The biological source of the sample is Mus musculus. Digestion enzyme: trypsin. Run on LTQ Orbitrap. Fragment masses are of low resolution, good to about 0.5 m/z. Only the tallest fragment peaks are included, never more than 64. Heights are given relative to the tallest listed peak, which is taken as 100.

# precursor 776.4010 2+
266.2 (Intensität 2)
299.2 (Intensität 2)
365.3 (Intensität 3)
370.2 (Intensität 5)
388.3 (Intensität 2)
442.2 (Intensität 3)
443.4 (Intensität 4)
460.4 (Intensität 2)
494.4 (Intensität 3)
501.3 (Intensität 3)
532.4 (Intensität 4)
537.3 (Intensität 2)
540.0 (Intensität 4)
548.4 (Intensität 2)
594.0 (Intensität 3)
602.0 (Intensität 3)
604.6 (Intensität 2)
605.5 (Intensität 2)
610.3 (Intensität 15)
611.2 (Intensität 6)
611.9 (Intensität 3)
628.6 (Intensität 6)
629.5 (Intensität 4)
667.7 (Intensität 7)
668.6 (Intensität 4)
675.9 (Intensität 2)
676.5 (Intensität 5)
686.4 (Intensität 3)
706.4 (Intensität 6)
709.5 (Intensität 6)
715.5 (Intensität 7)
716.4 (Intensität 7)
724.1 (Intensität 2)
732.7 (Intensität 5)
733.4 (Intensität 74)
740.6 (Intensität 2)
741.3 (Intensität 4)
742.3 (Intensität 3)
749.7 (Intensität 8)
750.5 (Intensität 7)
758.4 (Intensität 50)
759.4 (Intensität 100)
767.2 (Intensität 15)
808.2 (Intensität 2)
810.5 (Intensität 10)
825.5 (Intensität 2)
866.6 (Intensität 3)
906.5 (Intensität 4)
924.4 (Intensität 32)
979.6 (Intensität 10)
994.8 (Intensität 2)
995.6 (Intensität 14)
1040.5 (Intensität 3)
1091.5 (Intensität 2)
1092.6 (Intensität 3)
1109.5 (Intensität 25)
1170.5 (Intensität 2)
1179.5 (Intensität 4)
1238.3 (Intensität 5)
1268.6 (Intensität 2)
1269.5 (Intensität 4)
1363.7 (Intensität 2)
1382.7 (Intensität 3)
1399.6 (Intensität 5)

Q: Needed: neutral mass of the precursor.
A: 1550.787 Da, from (m/z − 1.00728) × 2.

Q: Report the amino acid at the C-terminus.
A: K, lysine.

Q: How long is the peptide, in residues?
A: Its length is 14 residues.

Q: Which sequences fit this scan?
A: EALENANTNTEVLK(+6) [near certain, 99%]

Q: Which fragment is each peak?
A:
mz,ion
266.2,y2
365.3,y3
443.4,b4
494.4,y4
610.3,b6-18
676.5,y12^2
709.5,y6
767.2,precursor-18^2
810.5,y7
825.5,b8-18
906.5,y8-18
924.4,y8
995.6,y9
1040.5,b10-18
1091.5,y10-18
1092.6,y10-17
1109.5,y10
1170.5,b11-17
1268.6,b12-18
1269.5,b12-17
1382.7,b13-17
1399.6,b13